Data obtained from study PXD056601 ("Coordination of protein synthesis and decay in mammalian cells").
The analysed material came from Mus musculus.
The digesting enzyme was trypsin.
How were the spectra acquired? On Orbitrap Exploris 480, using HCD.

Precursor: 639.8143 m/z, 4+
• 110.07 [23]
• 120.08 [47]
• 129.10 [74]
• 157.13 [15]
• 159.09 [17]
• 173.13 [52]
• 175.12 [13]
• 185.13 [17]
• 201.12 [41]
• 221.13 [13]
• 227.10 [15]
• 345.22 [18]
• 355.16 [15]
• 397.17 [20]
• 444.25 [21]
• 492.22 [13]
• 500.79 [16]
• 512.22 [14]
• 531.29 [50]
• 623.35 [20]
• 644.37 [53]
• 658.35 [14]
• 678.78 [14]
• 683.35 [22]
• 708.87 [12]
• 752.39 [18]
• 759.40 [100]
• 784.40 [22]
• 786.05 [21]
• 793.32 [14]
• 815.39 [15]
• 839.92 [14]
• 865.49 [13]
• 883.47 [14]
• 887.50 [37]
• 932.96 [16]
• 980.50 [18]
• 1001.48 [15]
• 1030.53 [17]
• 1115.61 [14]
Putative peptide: ISPEQHWDFTAEDLKDLGEIGR
Est. probability: 0.99
Modifications: none
Elemental formula: C113H170N30O38
Calculated monoisotopic mass: 2555.2292 Da
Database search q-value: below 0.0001
Protein match: Dual specificity mitogen-activated protein kinase kinase 4 (Map2k4, P47809)
Annotation: immonium H = 110.07; immonium F = 120.08; immonium W = 159.09; a2 = 173.13; y1 = 175.12; b2 = 201.12; internal-PE = 227.10; y3 = 345.22; internal-PEQ = 355.16; y8++ = 444.25; internal-PEQH = 492.22; y9++ = 500.79; y5 = 531.29; y6 = 644.37; y12++ = 658.35; y13++ = 708.87; y7 = 759.40; y20+++ = 786.05; internal-PEQHWD = 793.32; y15++ = 839.92; y8 = 887.50; y16++ = 932.96; y17++ = 1001.48; y10 = 1115.61
Likely co-fragmented peptide: FTFVTPTFYR [z=2] - y5 = 683.35; y6 = 784.40; y7 = 883.47; y8 = 1030.53